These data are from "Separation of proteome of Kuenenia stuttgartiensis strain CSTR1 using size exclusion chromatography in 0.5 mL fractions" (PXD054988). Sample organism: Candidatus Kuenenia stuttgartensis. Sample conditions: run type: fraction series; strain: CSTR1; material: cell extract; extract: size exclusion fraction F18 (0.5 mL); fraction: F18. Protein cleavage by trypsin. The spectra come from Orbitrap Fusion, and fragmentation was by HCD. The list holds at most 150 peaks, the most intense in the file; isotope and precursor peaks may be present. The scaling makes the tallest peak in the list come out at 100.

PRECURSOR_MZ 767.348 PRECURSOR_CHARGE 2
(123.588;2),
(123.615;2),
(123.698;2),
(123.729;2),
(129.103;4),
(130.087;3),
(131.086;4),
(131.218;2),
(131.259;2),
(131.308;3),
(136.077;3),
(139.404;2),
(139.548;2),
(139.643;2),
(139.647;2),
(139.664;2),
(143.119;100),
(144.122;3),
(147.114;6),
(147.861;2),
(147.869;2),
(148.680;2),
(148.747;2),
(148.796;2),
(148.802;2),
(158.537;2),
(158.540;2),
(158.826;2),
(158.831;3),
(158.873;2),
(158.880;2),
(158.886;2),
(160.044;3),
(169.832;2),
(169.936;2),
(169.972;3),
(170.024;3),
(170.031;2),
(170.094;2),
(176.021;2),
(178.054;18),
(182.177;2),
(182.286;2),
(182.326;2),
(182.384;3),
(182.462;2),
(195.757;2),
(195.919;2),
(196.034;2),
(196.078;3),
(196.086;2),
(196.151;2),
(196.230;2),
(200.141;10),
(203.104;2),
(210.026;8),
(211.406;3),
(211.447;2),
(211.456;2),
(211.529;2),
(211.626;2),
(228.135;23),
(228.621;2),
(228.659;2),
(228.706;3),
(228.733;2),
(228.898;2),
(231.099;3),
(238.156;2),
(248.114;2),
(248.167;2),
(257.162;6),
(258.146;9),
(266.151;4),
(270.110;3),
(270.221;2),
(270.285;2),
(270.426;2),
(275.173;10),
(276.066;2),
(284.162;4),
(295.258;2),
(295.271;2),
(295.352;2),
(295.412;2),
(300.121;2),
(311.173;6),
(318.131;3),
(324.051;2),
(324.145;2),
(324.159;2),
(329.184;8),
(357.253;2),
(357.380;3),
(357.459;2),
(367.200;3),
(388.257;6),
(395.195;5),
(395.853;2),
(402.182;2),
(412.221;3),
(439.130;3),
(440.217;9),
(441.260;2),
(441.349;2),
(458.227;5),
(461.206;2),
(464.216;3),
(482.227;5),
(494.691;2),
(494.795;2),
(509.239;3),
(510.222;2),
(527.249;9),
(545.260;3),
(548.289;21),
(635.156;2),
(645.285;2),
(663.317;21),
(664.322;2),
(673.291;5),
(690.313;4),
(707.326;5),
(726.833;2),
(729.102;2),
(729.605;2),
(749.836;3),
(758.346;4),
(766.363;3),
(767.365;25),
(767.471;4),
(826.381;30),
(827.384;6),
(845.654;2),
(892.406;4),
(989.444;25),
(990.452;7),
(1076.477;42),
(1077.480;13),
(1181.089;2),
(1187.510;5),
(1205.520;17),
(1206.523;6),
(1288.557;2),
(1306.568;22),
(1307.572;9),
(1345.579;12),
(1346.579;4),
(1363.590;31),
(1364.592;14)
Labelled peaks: 147.114: y(1)+ +K, 275.173: y(2)+ +Q, 388.257: y(3)+ +I, 548.289: y(4)+ +C[+57.0215], 663.317: y(5)+ +D, 826.381: y(6)+ +Y, 989.444: y(7)+ +Y, 1076.477: y(8)+ +S, 1205.520: y(9)+ +E, 1306.568: y(10)+ +T, 1363.590: y(11)+ +G, 228.135: b(2)+ +[+57.0215]-LG, 329.184: b(3)+ +T, 458.227: b(4)+ +E, 545.260: b(5)+ +S, 129.103: y(1)-H2O+, 130.087: y(1)-NH3+, 257.162: y(2)-H2O+, 258.146: y(2)-NH3+, 1187.510: y(9)-H2O+, 1288.557: y(10)-H2O+, 1345.579: y(11)-H2O+, 673.291: y(11)-H2O++, 311.173: b(3)-H2O+, 440.217: b(4)-H2O+, 527.249: b(5)-H2O+, 690.313: b(6)-H2O+, 143.119: a(1)+, 200.141: a(2)+, 758.346: p-H2O++, 203.104: TE-CO internal, 231.099: TE internal, 276.066: DC[+57.0215] internal, 300.121: TES-H2O internal, 318.131: TES internal, 402.182: C[+57.0215]IQ internal, 439.130: YDC[+57.0215] internal, 136.077: immonium Y, 144.122: a(1)+ isotope, 664.322: y(5)+ isotope, 827.384: y(6)+ isotope, 990.452: y(7)+ isotope, 1077.480: y(8)+ isotope, 1206.523: y(9)+ isotope, 1307.572: y(10)+ isotope, 1346.579: y(11)-H2O+ isotope, 1364.592: y(11)+ isotope
Peptide: [+57.0215]-LGTESYYDC[+57.0215]IQK
P(correct): 85%
Modifications: carbamidomethylation on the N-terminus and carbamidomethylation on C9 | Chemical formula: C66H100N16O24S | Explained intensity: 65% | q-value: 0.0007 | From protein: Putative bacteriochlorophyllide d C-12(1)-methyltransferase (KsCSTR_20980, Q1Q2X1) | Measured neutral mass: 1532.681 Da | Residues the ladder does not order: none